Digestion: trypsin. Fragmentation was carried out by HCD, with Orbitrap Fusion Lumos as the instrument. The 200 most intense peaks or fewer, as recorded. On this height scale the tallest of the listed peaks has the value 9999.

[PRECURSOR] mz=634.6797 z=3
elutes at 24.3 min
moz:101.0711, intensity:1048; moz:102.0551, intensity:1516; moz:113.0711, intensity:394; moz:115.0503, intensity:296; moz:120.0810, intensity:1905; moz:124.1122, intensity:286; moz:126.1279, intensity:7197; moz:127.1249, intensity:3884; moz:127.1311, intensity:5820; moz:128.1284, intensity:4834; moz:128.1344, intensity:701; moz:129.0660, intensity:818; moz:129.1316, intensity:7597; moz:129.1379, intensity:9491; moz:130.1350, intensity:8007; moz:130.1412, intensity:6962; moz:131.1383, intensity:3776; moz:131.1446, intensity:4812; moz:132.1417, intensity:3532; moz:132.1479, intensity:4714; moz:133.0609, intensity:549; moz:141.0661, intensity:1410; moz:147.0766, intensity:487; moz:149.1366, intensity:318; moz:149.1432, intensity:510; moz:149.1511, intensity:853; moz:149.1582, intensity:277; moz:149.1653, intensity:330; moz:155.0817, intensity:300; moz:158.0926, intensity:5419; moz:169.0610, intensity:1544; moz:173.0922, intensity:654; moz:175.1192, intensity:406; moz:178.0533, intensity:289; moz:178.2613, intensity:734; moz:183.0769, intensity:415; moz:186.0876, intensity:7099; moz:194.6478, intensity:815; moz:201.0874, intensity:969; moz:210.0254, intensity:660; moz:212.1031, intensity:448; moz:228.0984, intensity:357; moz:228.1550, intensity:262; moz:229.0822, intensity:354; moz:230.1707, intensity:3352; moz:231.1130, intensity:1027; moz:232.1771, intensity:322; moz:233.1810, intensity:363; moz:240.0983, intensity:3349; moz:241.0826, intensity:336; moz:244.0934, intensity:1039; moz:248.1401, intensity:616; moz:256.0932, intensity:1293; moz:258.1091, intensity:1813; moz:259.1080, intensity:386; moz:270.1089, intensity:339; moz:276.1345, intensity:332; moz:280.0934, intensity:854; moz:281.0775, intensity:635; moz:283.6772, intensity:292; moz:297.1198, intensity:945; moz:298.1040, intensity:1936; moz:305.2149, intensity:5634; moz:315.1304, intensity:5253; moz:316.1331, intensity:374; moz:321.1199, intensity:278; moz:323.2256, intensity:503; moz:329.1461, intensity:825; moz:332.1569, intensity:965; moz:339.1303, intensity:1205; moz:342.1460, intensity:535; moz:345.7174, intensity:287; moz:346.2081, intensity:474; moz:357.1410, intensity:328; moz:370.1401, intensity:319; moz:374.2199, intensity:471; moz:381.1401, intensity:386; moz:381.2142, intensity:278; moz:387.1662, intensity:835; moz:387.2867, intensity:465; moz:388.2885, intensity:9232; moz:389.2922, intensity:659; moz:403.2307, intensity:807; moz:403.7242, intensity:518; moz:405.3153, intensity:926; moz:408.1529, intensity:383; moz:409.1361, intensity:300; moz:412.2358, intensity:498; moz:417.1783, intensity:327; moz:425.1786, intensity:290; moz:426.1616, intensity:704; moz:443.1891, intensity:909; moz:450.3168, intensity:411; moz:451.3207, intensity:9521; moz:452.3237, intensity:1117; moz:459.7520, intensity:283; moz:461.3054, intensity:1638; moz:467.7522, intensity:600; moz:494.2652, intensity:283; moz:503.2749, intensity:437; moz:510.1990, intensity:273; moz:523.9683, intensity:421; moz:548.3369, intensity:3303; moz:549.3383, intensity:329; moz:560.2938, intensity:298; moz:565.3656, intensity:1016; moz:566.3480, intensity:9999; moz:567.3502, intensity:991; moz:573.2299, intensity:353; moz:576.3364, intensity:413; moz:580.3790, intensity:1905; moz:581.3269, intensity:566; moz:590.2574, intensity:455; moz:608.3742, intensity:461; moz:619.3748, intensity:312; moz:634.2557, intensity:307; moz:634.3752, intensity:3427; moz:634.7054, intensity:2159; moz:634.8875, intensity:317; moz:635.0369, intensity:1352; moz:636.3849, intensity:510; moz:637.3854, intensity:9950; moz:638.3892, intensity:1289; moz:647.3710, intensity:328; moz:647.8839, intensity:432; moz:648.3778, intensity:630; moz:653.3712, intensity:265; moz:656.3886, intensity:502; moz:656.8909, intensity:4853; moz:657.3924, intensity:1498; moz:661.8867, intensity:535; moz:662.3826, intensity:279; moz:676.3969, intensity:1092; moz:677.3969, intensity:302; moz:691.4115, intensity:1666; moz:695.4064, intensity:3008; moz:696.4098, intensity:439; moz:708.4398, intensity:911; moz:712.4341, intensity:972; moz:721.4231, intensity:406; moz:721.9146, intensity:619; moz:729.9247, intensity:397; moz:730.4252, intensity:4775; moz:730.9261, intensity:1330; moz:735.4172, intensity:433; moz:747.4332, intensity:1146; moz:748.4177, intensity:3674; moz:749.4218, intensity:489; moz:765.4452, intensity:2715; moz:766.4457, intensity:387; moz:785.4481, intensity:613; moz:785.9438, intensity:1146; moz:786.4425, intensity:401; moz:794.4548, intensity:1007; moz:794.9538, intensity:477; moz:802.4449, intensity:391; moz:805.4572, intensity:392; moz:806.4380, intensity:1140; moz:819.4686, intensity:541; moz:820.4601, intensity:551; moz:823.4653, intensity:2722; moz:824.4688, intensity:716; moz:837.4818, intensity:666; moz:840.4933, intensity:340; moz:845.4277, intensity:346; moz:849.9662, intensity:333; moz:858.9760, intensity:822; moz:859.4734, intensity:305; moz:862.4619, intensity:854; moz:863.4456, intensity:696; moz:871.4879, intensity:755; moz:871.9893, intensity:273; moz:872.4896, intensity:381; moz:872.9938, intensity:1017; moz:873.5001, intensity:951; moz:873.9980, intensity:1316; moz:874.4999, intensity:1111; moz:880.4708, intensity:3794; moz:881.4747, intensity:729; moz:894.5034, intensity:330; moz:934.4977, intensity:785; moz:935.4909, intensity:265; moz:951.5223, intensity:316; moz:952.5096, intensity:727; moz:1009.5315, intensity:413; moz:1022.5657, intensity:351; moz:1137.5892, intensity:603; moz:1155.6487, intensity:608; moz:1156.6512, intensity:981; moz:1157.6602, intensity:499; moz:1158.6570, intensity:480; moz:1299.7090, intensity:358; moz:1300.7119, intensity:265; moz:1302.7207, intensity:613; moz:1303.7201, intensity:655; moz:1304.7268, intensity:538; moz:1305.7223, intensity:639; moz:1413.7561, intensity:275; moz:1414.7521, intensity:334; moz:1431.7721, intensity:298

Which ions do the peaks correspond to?
101.0711: imm. Q | 102.0551: imm. E | 120.0810: imm. F | 126.1279: reporter | 127.1249: reporter | 127.1311: reporter | 128.1284: reporter | 128.1344: reporter | 129.1316: reporter | 129.1379: reporter | 130.1350: reporter | 130.1412: reporter | 131.1383: reporter | 131.1446: reporter | 132.1417: reporter | 132.1479: reporter | 158.0926: a2 | 169.0610: b2-NH3 | 173.0922: int(AE-CO) | 183.0769: int(AE-H2O) | 186.0876: b2 | 201.0874: int(AE) | 240.0983: int(EQ-H2O) | 244.0934: int(DQ) | 248.1401: int(QF-CO) | 258.1091: int(EQ) | 276.1345: int(QF) | 283.6772: y2++ | 297.1198: b3-H2O | 298.1040: b3-NH3 | 305.2149: whole tag | 315.1304: b3 | 316.1331: b3 M+1 | 329.1461: int(AEQ) | 374.2199: y4-H2O++ | 425.1786: b4-H2O | 426.1616: b4-NH3 | 443.1891: b4 | 451.3207: y1 | 452.3237: y1 M+1 | 503.2749: b6-NH3++ | 548.3369: y2-H2O | 549.3383: y2-H2O M+1 | 560.2938: b7-H2O++ | 566.3480: y2 | 567.3502: y2 M+1 | 573.2299: b5-NH3 | 580.3790: int(FK[TMTpro]) | 590.2574: b5 | 619.3748: y3-H2O | 637.3854: y3 | 638.3892: y3 M+1 | 647.8839: y6-H2O++ | 648.3778: y6-NH3++ | 656.8909: y6++ | 657.3924: y6++ M+1 | 676.3969: int(K[TMTpro]DQ) | 677.3969: int(K[TMTpro]DQ) M+1 | 695.4064: int(FK[TMTpro]D) | 696.4098: int(FK[TMTpro]D) M+1 | 708.4398: int(QFK[TMTpro]) | 721.4231: y7-H2O++ | 721.9146: y7-NH3++ | 730.4252: y7++ | 730.9261: y7++ M+1 | 747.4332: y4-H2O | 748.4177: y4-NH3 | 749.4218: y4-NH3 M+1 | 765.4452: y4 | 766.4457: y4 M+1 | 785.4481: y8-H2O++ | 785.9438: y8-NH3++ | 786.4425: y8-NH3++ M+1 | 794.4548: y8++ | 794.9538: y8++ M+1 | 823.4653: int(QFK[TMTpro]D) | 824.4688: int(QFK[TMTpro]D) M+1 | 837.4818: int(EQFK[TMTpro]) | 849.9662: y9-H2O++ | 858.9760: y9++ | 859.4734: y9++ M+1 | 862.4619: y5-H2O | 863.4456: y5-NH3 | 880.4708: y5 | 881.4747: y5 M+1 | 951.5223: precursor++ | 1022.5657: b6 | 1137.5892: b7

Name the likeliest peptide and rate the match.
NAEQFK[TMTpro]DQADK[TMTpro] - confident, 99%

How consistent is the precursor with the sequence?
Calc. m/z 634.6786, error +1.7 ppm.

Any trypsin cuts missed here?
1 left uncut: after K6.